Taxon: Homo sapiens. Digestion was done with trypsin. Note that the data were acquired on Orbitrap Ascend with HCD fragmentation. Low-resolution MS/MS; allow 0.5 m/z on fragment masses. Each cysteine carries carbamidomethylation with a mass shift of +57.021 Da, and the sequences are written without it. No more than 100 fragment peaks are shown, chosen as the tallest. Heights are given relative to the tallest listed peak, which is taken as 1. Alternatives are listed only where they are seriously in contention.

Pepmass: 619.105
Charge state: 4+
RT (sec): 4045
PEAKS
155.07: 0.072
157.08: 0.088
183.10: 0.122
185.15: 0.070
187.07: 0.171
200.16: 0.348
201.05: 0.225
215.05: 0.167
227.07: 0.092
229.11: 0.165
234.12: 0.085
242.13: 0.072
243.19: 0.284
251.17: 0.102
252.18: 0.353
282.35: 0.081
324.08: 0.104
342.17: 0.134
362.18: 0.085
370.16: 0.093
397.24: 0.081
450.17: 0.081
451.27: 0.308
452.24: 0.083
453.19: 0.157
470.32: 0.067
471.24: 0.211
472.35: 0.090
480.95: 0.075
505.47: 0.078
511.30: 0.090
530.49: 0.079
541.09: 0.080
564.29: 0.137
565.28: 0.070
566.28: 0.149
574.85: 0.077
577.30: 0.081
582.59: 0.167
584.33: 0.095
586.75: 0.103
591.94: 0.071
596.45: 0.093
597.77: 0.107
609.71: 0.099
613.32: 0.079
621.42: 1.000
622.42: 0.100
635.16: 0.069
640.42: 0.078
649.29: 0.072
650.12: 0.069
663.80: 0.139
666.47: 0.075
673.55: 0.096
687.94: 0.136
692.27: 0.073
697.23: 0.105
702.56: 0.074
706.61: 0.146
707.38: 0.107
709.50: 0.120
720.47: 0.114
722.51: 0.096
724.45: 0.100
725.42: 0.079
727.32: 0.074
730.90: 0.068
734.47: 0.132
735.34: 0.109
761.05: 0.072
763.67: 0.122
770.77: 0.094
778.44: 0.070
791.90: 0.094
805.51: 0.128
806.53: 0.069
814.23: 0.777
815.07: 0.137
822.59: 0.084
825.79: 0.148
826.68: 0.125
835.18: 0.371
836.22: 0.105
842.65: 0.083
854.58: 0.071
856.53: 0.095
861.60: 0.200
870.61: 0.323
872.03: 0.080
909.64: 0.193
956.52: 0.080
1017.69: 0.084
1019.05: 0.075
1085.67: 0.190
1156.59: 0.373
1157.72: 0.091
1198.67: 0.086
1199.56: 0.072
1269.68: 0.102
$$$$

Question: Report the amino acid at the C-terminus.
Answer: K, that is, lysine.

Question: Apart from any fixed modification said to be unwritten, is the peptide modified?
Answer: Yes, record a heavy SILAC label on K8 and a heavy SILAC label on K22.

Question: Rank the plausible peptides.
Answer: EVIELPVK(+8)HPELFEALGIAQPK(+8) (99%)

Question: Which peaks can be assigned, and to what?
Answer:
155.07: y1
252.18: y2
451.27: y4
564.29: y5
621.42: y6
734.47: y7
805.51: y8
597.77: y11 2+
229.11: b2
342.17: b3
471.24: b4
584.33: b5
640.42: b11 2+
697.23: b12 2+
835.18: b14 2+
870.61: b15 2+
234.12: y2-H2O
362.18: y3-H2O
453.19: b4-H2O
566.28: b5-H2O
687.94: b12-H2O 2+
861.60: b15-H2O 2+
452.24: y4 isotope
472.35: b4 isotope
622.42: y6 isotope
806.53: y8 isotope